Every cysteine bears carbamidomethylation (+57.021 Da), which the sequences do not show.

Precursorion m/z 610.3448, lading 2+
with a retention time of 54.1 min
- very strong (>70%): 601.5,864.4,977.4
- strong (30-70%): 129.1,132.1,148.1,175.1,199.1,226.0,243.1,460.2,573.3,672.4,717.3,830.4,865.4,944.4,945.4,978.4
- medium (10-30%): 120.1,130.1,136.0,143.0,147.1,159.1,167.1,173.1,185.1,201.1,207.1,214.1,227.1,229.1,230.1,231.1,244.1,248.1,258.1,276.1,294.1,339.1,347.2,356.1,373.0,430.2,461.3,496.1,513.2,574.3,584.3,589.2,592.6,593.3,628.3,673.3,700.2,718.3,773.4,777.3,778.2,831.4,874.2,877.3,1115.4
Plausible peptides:
#1 QFNGTVILTAR, probability 0.99
Modified residues: none
Elemental formula: C54H90N16O16
Precursor mass error: +2.4 ppm
Share of listed intensity explained: 32%
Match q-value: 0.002
Organism: Exaiptasia diaphana
Stretches of unproven order: Q1-F2, T9-A10
Fragment assignments:
imm(F): 120.1
y1: 175.1
a2: 248.1
b2-H2O: 258.1
b2: 276.1
y3: 347.2
b3-NH3: 373.0
y4: 460.2
y4 iso1: 461.3
y5: 573.3
y5 iso1: 574.3
prec-H2O++: 601.5
y6: 672.4
y7: 773.4
y8: 830.4
y8 iso1: 831.4
y9: 944.4
y9 iso1: 945.4

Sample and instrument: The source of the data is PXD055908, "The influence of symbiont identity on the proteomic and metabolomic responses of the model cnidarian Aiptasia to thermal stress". Derived from Exaiptasia diaphana. Sample conditions: material: host tissue fraction (symbionts removed). Proteins were cut into peptides with trypsin. Fragmentation: HCD; instrument: Orbitrap Fusion Lumos. Fragment m/z values are accurate only to about 0.5.